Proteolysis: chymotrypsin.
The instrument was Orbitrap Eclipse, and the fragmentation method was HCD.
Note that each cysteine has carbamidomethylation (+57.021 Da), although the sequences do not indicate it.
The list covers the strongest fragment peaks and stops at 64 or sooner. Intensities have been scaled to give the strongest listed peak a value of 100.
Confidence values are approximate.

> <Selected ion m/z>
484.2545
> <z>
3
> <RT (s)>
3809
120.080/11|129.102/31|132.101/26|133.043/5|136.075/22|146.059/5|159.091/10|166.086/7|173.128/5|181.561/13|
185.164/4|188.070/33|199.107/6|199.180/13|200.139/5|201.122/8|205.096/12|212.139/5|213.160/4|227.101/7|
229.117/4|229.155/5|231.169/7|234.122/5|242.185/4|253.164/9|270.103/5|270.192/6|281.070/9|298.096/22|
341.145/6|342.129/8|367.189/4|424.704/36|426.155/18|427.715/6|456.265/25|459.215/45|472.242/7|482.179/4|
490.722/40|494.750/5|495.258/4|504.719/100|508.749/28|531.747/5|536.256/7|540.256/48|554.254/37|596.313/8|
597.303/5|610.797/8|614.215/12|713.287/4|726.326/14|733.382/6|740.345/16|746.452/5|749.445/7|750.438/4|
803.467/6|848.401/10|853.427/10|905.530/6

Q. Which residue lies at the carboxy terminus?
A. Leucine or isoleucine [L/I].

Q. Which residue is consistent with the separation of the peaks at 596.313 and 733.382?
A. A gap of 137.069 fits histidine (H), residue mass 137.059.

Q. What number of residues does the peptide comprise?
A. It contains 13 residues.

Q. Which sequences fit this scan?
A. LRPGGDHDCVLVL, 0.99

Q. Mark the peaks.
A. {"y1": 132.10, "imm C(cam)": 133.04, "y2-H2O": 213.16, "y2": 231.17, "b2-NH3": 253.16, "b2": 270.19, "b7^2": 367.19, "b8^2": 424.70, "b9^2": 504.72, "b10^2": 554.25, "b6": 596.31, "b11^2": 610.80, "b7": 733.38, "b8": 848.40}